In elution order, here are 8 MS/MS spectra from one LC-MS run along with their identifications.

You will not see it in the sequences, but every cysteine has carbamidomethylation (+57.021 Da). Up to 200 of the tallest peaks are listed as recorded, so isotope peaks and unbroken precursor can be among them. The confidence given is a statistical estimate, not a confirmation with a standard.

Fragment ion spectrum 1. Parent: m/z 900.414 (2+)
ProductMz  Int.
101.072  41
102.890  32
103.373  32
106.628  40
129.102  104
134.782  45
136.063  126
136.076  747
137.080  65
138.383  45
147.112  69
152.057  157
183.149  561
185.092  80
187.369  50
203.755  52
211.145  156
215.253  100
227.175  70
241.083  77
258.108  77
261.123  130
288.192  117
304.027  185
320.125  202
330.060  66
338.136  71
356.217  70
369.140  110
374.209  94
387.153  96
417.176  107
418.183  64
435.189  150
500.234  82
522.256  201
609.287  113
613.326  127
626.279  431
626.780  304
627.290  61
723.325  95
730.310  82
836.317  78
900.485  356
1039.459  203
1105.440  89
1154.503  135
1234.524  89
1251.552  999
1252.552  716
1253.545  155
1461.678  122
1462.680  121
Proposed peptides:
1. SSYPLPDSTQNSPYDK picked at isotope +1: secure
Formula: C78H115N19O30 | Observed mass: 1798.813 Da (M+1 peak)
Ion assignments:
101.072 → immonium Q
129.102 → y(1)-H2O
136.076 → immonium Y
137.080 → immonium Y iso1
147.112 → y(1)
183.149 → int(PL-CO)
185.092 → int(SP)
211.145 → int(PL)
261.123 → int(YP)
320.125 → b(3)-H2O
338.136 → b(3)
374.209 → int(YPL)
417.176 → b(4)-H2O
418.183 → b(4)-H2O iso1
435.189 → b(4)
522.256 → y(4)
609.287 → y(5)
626.279 → y(11)++
626.780 → y(11)++ iso1
723.325 → y(6)
1039.459 → y(9)
1154.503 → y(10)
1234.524 → y(11)-NH3
1251.552 → y(11)
1252.552 → y(11) iso1
1253.545 → y(11) iso2
1461.678 → y(13)
1462.680 → y(13) iso1

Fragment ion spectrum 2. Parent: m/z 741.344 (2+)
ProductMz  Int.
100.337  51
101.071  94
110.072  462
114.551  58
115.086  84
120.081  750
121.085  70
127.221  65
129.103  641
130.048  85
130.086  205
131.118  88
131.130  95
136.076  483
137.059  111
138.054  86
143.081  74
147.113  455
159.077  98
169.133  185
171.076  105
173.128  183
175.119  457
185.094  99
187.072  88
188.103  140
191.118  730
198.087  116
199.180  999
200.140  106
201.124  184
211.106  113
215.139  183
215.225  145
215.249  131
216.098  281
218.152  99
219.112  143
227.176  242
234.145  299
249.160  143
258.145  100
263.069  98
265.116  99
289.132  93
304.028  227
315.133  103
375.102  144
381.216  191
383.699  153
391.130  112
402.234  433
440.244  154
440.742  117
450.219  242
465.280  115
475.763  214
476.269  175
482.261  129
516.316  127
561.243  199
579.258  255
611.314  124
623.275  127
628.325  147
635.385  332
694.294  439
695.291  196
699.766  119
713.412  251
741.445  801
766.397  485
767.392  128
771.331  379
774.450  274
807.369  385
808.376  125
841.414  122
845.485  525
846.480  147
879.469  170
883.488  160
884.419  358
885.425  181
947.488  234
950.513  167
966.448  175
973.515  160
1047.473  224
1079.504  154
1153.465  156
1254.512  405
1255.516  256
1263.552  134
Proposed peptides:
1. AFNTYLCETYAK picked at isotope +1: secure
Formula: C67H97N15O21S | Observed mass: 1480.673 Da (M+1 peak)
Ion assignments:
120.081 → immonium F
121.085 → immonium F iso1
129.103 → y(1)-H2O
130.086 → y(1)-NH3
136.076 → immonium Y
147.113 → y(1)
191.118 → a(2)
200.140 → y(2)-H2O
201.124 → y(2)-NH3
218.152 → y(2)
219.112 → b(2)
381.216 → y(3)
391.130 → int(CET)
482.261 → y(4)
579.258 → b(5)-H2O
611.314 → y(5)
623.275 → y(10)-NH3++
771.331 → y(6)
884.419 → y(7)
885.425 → y(7) iso1
1047.473 → y(8)
1263.552 → b(10)

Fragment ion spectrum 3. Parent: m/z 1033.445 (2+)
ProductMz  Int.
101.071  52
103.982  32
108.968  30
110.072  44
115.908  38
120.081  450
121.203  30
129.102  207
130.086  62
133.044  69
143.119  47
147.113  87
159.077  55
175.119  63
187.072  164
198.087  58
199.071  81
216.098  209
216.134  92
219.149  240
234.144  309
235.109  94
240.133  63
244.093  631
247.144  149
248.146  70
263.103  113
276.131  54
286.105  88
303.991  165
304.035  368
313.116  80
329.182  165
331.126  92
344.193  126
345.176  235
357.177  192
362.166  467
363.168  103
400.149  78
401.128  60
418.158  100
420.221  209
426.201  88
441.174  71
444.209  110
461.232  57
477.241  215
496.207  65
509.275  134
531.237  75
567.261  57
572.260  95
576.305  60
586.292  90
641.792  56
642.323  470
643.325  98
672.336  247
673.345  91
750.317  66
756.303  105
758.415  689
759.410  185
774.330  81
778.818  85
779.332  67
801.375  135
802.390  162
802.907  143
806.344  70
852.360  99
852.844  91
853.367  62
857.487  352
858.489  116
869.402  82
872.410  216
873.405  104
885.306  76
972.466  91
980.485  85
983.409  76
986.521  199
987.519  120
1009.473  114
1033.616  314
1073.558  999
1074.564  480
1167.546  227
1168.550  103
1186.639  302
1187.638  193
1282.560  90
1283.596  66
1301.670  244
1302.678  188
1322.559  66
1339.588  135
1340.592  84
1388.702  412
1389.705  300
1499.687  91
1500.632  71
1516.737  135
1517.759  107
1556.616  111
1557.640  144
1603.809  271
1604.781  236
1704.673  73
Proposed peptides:
1. VFDFGCGN(+0.98)GTHAEYFQSK picked at isotope +1: probable
Formula: C92H125N23O30S | Observed mass: 2064.875 Da (M+1 peak)
Ion assignments:
101.071 → immonium Q
110.072 → immonium H
120.081 → immonium F
129.102 → y(1)-H2O
130.086 → y(1)-NH3
133.044 → immonium C(cam)
147.113 → y(1)
216.134 → y(2)-H2O
219.149 → a(2)
234.144 → y(2)
247.144 → b(2)
331.126 → int(GN(+0.98)GT)
344.193 → y(3)-H2O
345.176 → y(3)-NH3
362.166 → b(3)
363.168 → int(FQS)
509.275 → y(4)
641.792 → y(11)++
672.336 → y(5)
673.345 → y(5) iso1
750.317 → y(13)++
778.818 → b(14)++
801.375 → y(6)
872.410 → y(7)
983.409 → y(17)++
1009.473 → y(8)
1167.546 → y(10)
1168.550 → y(10) iso1
1282.560 → y(11)
1322.559 → y(12)-NH3
1339.588 → y(12)
1340.592 → y(12) iso1
1556.616 → b(14)

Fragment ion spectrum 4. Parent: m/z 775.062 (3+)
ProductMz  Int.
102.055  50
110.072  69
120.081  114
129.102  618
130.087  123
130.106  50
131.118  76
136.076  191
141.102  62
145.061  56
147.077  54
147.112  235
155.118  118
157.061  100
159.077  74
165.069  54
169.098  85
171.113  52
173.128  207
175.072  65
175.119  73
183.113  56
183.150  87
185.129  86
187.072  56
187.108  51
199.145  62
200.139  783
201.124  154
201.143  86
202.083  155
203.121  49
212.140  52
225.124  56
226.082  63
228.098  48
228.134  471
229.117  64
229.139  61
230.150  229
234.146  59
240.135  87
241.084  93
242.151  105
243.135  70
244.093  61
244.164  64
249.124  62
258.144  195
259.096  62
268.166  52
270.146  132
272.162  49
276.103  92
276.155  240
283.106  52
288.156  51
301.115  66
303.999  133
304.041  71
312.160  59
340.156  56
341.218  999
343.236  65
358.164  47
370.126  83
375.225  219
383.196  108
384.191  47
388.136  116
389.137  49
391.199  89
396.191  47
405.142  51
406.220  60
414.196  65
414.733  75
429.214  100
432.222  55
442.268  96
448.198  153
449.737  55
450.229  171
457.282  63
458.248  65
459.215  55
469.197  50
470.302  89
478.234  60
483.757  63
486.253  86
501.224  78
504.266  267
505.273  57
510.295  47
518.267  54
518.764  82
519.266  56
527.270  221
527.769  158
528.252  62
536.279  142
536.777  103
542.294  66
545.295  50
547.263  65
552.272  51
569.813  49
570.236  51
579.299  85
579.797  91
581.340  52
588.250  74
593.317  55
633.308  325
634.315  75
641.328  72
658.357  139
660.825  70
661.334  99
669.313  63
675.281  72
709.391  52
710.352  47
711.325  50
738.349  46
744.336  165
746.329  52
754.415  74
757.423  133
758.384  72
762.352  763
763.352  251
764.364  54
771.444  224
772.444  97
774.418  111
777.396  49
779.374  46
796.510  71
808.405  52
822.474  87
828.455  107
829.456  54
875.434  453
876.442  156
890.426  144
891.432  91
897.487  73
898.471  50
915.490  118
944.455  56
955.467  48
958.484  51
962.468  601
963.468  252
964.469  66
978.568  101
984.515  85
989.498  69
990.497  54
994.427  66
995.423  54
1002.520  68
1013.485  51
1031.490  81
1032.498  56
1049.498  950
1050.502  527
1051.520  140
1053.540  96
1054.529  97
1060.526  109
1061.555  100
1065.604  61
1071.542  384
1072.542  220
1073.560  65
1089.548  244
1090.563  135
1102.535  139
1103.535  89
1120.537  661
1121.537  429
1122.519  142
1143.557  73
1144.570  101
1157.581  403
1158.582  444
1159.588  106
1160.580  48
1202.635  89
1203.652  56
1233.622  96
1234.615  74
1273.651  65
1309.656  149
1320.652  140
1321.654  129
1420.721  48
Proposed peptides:
1. TKINSNIGSSSLASSIEEEVEK picked at isotope +1: secure
Formula: C96H164N26O40 | Observed mass: 2322.164 Da (M+1 peak)
Ion assignments:
102.055 → immonium E
129.102 → y(1)-H2O
130.087 → y(1)-NH3
130.106 → y(1)-H2O iso1
145.061 → int(GS)
147.077 → int(SS-CO)
147.112 → y(1)
157.061 → int(SS-H2O)
159.077 → int(AS)
171.113 → int(IG)
173.128 → int(SL-CO)
175.072 → int(SS)
183.113 → int(SL-H2O)
185.129 → int(LA)
200.139 → int(IN-CO)
201.124 → int(SL)
201.143 → int(IN-CO) iso1
202.083 → int(NS)
212.140 → b(2)-H2O
225.124 → int(IE-H2O)
228.134 → int(IN)
229.117 → int(EV)
229.139 → int(IN) iso1
230.150 → b(2)
243.135 → int(IE)
258.144 → y(2)-H2O
270.146 → int(SSL-H2O)
272.162 → int(SLA)
276.155 → y(2)
288.156 → int(SSL)
343.236 → b(3)
370.126 → int(EEE-H2O)
375.225 → y(3)
388.136 → int(EEE)
389.137 → int(EEE) iso1
406.220 → b(8)-NH3++
414.733 → b(8)++
429.214 → y(7)-H2O++
449.737 → b(9)-NH3++
457.282 → b(4)
458.248 → b(9)++
486.253 → y(4)-H2O
504.266 → y(4)
505.273 → y(4) iso1
536.279 → b(11)-H2O++
536.777 → b(11)-H2O++ iso1
633.308 → y(5)
634.315 → y(5) iso1
641.328 → b(6)-NH3
658.357 → b(6)
660.825 → y(12)++
744.336 → y(6)-H2O
754.415 → b(7)-NH3
762.352 → y(6)
763.352 → y(6) iso1
828.455 → b(8)
829.456 → b(8) iso1
875.434 → y(7)
876.442 → y(7) iso1
915.490 → b(9)
944.455 → y(8)-H2O
962.468 → y(8)
963.468 → y(8) iso1
964.469 → y(8) iso2
984.515 → b(10)-H2O
1002.520 → b(10)
1031.490 → y(9)-H2O
1032.498 → y(9)-H2O iso1
1049.498 → y(9)
1050.502 → y(9) iso1
1061.555 → a(11)
1071.542 → b(11)-H2O
1072.542 → b(11)-H2O iso1
1089.548 → b(11)
1102.535 → y(10)-H2O
1103.535 → y(10)-H2O iso1
1120.537 → y(10)
1121.537 → y(10) iso1
1202.635 → b(12)
1233.622 → y(11)
1234.615 → y(11) iso1
1320.652 → y(12)
1321.654 → y(12) iso1

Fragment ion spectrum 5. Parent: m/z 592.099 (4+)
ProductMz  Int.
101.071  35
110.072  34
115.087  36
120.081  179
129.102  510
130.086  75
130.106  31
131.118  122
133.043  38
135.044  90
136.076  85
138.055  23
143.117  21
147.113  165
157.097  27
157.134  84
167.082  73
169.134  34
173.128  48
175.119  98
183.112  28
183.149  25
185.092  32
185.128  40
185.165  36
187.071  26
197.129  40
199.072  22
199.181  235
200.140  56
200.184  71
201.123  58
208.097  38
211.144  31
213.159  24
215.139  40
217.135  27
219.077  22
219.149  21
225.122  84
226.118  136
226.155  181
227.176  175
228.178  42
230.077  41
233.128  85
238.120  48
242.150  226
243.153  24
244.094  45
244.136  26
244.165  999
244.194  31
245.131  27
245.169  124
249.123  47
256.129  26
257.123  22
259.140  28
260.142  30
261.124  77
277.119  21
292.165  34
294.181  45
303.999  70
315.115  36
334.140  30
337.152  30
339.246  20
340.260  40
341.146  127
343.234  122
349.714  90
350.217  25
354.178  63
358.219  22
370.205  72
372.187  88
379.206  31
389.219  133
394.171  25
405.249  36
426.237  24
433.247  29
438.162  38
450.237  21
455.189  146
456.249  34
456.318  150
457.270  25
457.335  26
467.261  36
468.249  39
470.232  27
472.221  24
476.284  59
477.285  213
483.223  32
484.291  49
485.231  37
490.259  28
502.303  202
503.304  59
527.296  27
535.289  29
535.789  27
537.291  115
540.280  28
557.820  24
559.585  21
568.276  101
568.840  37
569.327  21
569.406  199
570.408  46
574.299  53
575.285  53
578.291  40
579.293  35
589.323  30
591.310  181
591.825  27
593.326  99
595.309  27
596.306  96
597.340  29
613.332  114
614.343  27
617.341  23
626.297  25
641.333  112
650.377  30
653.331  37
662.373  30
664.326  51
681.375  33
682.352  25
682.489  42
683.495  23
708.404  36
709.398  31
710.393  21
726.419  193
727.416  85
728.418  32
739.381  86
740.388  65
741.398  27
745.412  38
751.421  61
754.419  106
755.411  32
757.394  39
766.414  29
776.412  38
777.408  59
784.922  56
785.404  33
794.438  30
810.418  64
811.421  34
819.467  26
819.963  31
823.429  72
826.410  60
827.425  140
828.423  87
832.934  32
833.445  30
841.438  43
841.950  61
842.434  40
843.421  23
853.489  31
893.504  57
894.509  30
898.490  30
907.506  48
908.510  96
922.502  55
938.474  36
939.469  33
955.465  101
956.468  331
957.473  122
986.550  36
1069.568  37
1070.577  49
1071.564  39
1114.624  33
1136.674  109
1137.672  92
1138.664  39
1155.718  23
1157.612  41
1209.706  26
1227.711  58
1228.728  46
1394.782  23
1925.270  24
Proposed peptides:
1. LQQDKIPYKIPQDNIILVPK picked at isotope +2: secure
Formula: C110H183N27O30 | Observed mass: 2364.367 Da (M+2 peak)
Ion assignments:
101.071 → immonium Q
129.102 → y(1)-H2O
130.086 → y(1)-NH3
130.106 → y(1)-H2O iso1
136.076 → immonium Y
147.113 → y(1)
225.122 → b(2)-NH3
226.155 → y(2)-H2O
242.150 → b(2)
243.153 → b(2) iso1
244.165 → y(2)
245.169 → y(2) iso1
340.260 → int(IIL)
341.146 → int(PQD)
343.234 → y(3)
370.205 → b(3)
372.187 → int(QDK)
389.219 → int(PYK)
405.249 → int(YKI)
455.189 → int(PQDN)
456.249 → int(DNII)
456.318 → y(4)
485.231 → b(4)
502.303 → int(KIPY)
503.304 → int(KIPY) iso1
557.820 → b(9)++
568.276 → int(PQDNI)
568.840 → y(10)++
569.406 → y(5)
570.408 → y(5) iso1
595.309 → b(5)-H2O
596.306 → b(5)-NH3
613.332 → b(5)
682.489 → y(6)
683.495 → y(6) iso1
708.404 → b(6)-H2O
709.398 → b(6)-NH3
726.419 → b(6)
727.416 → int(PYKIPQ)
728.418 → int(PYKIPQ) iso1
832.934 → b(14)-NH3++
841.438 → b(14)++
986.550 → b(8)
1114.624 → b(9)
1136.674 → y(10)
1137.672 → y(10) iso1
1209.706 → b(10)-H2O
1227.711 → b(10)

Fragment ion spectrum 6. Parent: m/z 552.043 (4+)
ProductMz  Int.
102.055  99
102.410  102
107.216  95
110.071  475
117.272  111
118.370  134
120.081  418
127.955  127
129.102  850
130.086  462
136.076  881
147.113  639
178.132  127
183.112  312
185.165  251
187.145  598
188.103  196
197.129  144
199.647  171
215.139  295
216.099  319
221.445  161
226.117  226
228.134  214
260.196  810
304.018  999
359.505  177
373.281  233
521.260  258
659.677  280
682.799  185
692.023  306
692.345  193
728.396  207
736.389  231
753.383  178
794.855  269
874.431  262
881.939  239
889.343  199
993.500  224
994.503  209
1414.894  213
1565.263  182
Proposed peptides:
1. LNTLEKDIFHSCEMLILK picked at isotope +1: probable
Formula: C98H162N24O29S2 | Observed mass: 2204.143 Da (M+1 peak)
Ion assignments:
102.055 → immonium E
110.071 → immonium H
120.081 → immonium F
129.102 → y(1)-H2O
130.086 → y(1)-NH3
147.113 → y(1)
187.145 → y(3)++
228.134 → b(2)
260.196 → y(2)
373.281 → y(3)
659.677 → y(16)+++
753.383 → y(12)++
881.939 → y(14)++
993.500 → y(8)
994.503 → y(8) iso1

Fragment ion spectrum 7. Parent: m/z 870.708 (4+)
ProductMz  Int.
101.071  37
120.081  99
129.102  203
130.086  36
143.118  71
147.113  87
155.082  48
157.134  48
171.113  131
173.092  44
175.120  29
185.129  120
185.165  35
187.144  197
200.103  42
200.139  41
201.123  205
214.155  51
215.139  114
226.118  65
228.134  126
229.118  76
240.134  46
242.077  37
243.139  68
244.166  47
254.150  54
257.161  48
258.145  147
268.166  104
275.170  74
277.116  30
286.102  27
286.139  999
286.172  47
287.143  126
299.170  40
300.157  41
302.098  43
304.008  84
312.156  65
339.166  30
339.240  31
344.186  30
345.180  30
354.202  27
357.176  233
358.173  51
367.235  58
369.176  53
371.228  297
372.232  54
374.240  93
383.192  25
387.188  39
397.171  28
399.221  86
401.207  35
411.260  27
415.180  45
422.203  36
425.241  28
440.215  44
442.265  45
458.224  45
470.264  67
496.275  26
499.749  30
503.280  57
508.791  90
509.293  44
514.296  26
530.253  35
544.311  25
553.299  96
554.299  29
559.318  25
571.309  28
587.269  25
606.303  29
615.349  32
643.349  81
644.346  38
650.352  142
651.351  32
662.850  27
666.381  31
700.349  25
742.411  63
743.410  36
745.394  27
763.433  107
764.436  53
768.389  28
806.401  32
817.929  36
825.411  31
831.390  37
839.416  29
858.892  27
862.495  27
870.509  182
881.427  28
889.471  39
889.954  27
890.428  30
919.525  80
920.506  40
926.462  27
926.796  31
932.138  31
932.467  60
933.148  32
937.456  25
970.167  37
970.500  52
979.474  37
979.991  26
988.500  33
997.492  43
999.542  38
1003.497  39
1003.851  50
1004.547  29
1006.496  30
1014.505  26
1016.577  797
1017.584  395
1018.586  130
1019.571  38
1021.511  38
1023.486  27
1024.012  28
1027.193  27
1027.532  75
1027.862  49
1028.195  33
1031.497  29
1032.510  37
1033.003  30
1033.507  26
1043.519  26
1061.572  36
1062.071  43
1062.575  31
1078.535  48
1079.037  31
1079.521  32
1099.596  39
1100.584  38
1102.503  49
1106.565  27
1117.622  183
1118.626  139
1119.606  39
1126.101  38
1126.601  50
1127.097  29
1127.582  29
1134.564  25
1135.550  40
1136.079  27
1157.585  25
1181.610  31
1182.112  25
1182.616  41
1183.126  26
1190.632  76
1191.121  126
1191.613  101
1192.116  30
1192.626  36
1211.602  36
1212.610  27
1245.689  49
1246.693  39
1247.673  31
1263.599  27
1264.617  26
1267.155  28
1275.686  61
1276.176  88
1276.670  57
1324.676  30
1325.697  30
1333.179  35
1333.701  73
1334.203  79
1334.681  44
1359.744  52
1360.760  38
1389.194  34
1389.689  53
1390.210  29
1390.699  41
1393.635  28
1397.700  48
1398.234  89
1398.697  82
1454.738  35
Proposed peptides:
1. LGDIATIEDGIEEDKTFASLNKTPGVIFEVQK picked at isotope +2: secure
Formula: C155H249N37O53 | Observed mass: 3478.803 Da (M+2 peak)
Ion assignments:
101.071 → immonium Q
120.081 → immonium F
129.102 → y(1)-H2O
130.086 → y(1)-NH3
143.118 → a(2)
147.113 → y(1)
155.082 → int(PG)
157.134 → int(IA-CO)
171.113 → b(2)
173.092 → int(AT)
185.129 → int(IA)
187.144 → int(TI-CO)
200.139 → int(LN-CO)
201.123 → int(SL)
215.139 → int(TI)
228.134 → int(LN)
229.118 → int(DI)
243.139 → y(4)-H2O++
254.150 → int(PGV)
257.161 → y(2)-H2O
258.145 → a(3)
275.170 → y(2)
277.116 → int(FE)
286.139 → b(3)
287.143 → b(3) iso1
300.157 → int(DIA)
302.098 → int(EDG)
339.166 → int(EVQ-H2O)
357.176 → int(EVQ)
367.235 → int(PGVI)
371.228 → a(4)
372.232 → a(4) iso1
374.240 → y(3)
399.221 → b(4)
415.180 → int(IEDG)
442.265 → a(5)
470.264 → b(5)
503.280 → y(4)
508.791 → y(9)++
509.293 → y(9)++ iso1
544.311 → y(15)+++
553.299 → b(6)-H2O
554.299 → b(6)-H2O iso1
559.318 → y(10)++
571.309 → b(6)
643.349 → int(PGVIFE)
650.352 → y(5)
651.351 → y(5) iso1
666.381 → b(7)-H2O
763.433 → y(6)
764.436 → y(6) iso1
862.495 → y(7)
919.525 → y(8)
932.138 → y(25)+++
932.467 → y(25)+++ iso1
999.542 → y(9)-NH3
1003.497 → b(19)++
1016.577 → y(9)
1017.584 → y(9) iso1
1018.586 → y(9) iso2
1027.193 → y(28)+++
1027.532 → y(28)+++ iso1
1027.862 → y(28)+++ iso2
1028.195 → y(28)+++ iso3
1061.572 → y(19)++
1062.071 → y(19)++ iso1
1062.575 → y(19)++ iso2
1099.596 → y(10)-H2O
1100.584 → y(10)-NH3
1117.622 → y(10)
1118.626 → y(10) iso1
1126.101 → y(20)++
1126.601 → y(20)++ iso1
1127.097 → y(20)++ iso2
1181.610 → y(21)-H2O++
1182.112 → y(21)-H2O++ iso1
1182.616 → y(21)-H2O++ iso2
1183.126 → y(21)-H2O++ iso3
1190.632 → y(21)++
1267.155 → y(23)-NH3++
1275.686 → y(23)++
1324.676 → y(24)-NH3++
1333.179 → y(24)++
1359.744 → y(12)
1389.194 → y(25)-NH3++
1389.689 → y(25)-NH3++ iso1
1397.700 → y(25)++

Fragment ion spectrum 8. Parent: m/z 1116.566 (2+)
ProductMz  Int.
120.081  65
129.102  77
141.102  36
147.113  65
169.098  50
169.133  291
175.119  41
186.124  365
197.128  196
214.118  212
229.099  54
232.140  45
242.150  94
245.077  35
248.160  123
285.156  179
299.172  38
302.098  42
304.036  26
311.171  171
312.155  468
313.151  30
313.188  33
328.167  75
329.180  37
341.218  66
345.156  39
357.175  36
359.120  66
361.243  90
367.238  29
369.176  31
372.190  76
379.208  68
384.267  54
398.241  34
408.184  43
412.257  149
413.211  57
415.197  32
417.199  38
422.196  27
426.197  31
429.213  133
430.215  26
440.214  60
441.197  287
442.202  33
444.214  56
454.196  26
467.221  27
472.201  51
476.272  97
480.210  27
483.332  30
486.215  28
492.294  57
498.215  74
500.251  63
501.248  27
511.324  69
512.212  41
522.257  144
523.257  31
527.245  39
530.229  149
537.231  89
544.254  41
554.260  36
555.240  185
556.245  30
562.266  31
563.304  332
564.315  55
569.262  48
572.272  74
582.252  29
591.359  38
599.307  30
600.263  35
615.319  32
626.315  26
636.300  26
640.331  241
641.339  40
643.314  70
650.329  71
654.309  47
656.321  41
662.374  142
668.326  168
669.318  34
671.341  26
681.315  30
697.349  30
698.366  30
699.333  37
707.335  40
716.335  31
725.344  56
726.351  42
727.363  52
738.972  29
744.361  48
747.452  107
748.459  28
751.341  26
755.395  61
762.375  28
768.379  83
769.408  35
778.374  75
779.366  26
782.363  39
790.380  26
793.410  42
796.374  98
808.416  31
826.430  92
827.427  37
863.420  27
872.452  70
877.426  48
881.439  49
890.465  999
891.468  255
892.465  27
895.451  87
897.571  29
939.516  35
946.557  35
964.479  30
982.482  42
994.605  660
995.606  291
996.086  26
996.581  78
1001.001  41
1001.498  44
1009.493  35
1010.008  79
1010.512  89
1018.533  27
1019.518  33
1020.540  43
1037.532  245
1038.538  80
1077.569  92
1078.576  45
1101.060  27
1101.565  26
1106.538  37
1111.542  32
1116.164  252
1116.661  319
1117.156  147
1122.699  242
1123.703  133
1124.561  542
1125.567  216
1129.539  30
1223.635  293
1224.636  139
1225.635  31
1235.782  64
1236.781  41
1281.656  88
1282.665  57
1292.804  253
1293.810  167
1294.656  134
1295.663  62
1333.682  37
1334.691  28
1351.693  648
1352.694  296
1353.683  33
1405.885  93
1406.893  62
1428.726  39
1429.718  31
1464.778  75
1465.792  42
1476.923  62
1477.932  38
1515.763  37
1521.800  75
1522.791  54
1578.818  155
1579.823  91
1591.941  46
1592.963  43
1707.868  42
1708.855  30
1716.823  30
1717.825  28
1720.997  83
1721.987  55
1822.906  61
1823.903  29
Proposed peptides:
1. NVPVN(+0.98)EGGIGAVSFPMVSDLTK: secure
Formula: C98H158N24O33S | Observed mass: 2231.117 Da
Ion assignments:
120.081 → immonium F
129.102 → y(1)-H2O
147.113 → y(1)
169.133 → int(VP-CO)
186.124 → a(2)
197.128 → int(VP)
214.118 → b(2)
229.099 → int(PM)
242.150 → int(IGA)
245.077 → int(N(+0.98)E)
248.160 → y(2)
285.156 → int(GGIG)
299.172 → int(GIGA)
302.098 → int(N(+0.98)EG)
311.171 → b(3)
312.155 → int(PVN(+0.98))
328.167 → int(PMV)
341.218 → int(IGAV)
357.175 → int(EGGI)
359.120 → int(N(+0.98)EGG)
361.243 → y(3)
417.199 → int(SDLT)
441.197 → int(PVN(+0.98)E)
442.202 → int(PVN(+0.98)E) iso1
476.272 → y(4)
530.229 → int(PMVSD)
555.240 → int(PVN(+0.98)EGG)
556.245 → int(PVN(+0.98)EGG) iso1
563.304 → y(5)
626.315 → a(6)
636.300 → b(6)-H2O
643.314 → int(PMVSDL)
654.309 → b(6)
662.374 → y(6)
793.410 → y(7)
863.420 → b(9)-H2O
872.452 → y(8)-H2O
881.439 → b(9)
890.465 → y(8)
891.468 → y(8) iso1
892.465 → y(8) iso2
1001.001 → y(20)-H2O++
1001.498 → y(20)-H2O++ iso1
1009.493 → b(11)
1010.008 → y(20)++
1010.512 → y(20)++ iso1
1019.518 → y(9)-H2O
1037.532 → y(9)
1038.538 → y(9) iso1
1124.561 → y(10)
1125.567 → y(10) iso1
1223.635 → y(11)
1224.636 → y(11) iso1
1225.635 → y(11) iso2
1333.682 → y(13)-H2O
1334.691 → y(13)-H2O iso1
1351.693 → y(13)
1352.694 → y(13) iso1
1464.778 → y(14)
1465.792 → y(14) iso1
1521.800 → y(15)
1522.791 → y(15) iso1
1578.818 → y(16)
1579.823 → y(16) iso1
1707.868 → y(17)

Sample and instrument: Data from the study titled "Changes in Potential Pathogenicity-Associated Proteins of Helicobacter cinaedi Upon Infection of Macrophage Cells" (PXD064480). Derived from Helicobacter cinaedi CCUG 18818 = ATCC BAA-847. Bacterial cells lysed in SDS/urea, reduced with DTT, alkylated with iodoacetamide, trypsin digested, StageTip desalted; nanoLC on 50 cm C18 column, Q Exactive HF-X DDA top-15 HCD; Mascot and X! Tandem search. Sample conditions: strain: ATCC BAA-847. Digest: trypsin.